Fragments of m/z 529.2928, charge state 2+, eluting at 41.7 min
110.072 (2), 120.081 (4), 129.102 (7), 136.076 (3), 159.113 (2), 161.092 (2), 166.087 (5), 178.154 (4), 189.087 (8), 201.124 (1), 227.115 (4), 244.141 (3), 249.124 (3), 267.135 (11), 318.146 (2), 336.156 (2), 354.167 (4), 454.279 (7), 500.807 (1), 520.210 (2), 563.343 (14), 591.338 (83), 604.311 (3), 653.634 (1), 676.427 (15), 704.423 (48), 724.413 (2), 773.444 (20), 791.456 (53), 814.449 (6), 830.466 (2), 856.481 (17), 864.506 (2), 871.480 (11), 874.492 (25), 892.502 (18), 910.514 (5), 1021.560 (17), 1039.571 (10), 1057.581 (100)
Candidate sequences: {"SRPLHISTF": 0.99}
Modifications: none; Mass error: -0.5 ppm; Share of listed intensity explained: 84%; Protein match: Translin (TSN, Q15631); Organism: Homo sapiens
Peak annotations:
110.072 2 H immonium
120.081 4 F immonium
129.102 7 n/a
136.076 3 n/a
159.113 2 n/a
161.092 2 int. ST-CO
166.087 5 y1
178.154 4 n/a
189.087 8 int. ST
201.124 1 int. IS
227.115 4 b2-NH3
244.141 3 b2
249.124 3 y2-H2O
267.135 11 y2
318.146 2 n/a
336.156 2 y3-H2O
354.167 4 y3
454.279 7 b4
500.807 1 n/a
520.210 2 n/a
563.343 14 a5
591.338 83 b5
604.311 3 y5
653.634 1 n/a
676.427 15 a6
704.423 48 b6
724.413 2 n/a
773.444 20 b7-H2O
791.456 53 b7
814.449 6 y7
830.466 2 n/a
856.481 17 n/a
864.506 2 a8
871.480 11 n/a
874.492 25 b8-H2O
892.502 18 b8
910.514 5 n/a
1021.560 17 n/a
1039.571 10 n/a
1057.581 100 prec

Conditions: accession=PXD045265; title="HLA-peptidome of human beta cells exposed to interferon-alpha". Sample: Homo sapiens. Conditions of this sample: strain: ECN90 beta-cell line; material: pancreatic beta cells; treatment: interferon-alpha; fraction: even HPLC fractions pool. The peptides under study were measured in the absence of a protease digestion step. The experiment used Q Exactive HF as its mass spectrometer.